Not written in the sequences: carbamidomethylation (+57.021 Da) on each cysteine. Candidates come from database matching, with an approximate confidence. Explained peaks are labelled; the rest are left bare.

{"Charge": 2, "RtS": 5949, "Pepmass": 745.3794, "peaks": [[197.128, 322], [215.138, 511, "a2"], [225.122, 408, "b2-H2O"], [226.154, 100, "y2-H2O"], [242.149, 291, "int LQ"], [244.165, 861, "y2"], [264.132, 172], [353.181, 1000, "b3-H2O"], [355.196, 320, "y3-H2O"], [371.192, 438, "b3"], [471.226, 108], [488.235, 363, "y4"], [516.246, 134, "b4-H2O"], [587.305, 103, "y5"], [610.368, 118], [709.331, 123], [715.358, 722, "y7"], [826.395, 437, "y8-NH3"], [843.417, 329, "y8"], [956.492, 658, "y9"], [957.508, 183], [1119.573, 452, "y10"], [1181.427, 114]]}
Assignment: ELQYLQGAVDEPK
Chance of being right: 99%
PTMs: none
Calculated monoisotopic mass: 1488.7460 Da
Neutral mass: 1488.744 Da
Order not fixed by the main ion series: E1-Q3, G7-A8, D10-E11, P12-K13

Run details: Experimental condition: organism: Synechococcus sp; material: cells; medium: Aquil synthetic seawater. Proteins were proteolysed with trypsin. Data were collected on Q Exactive.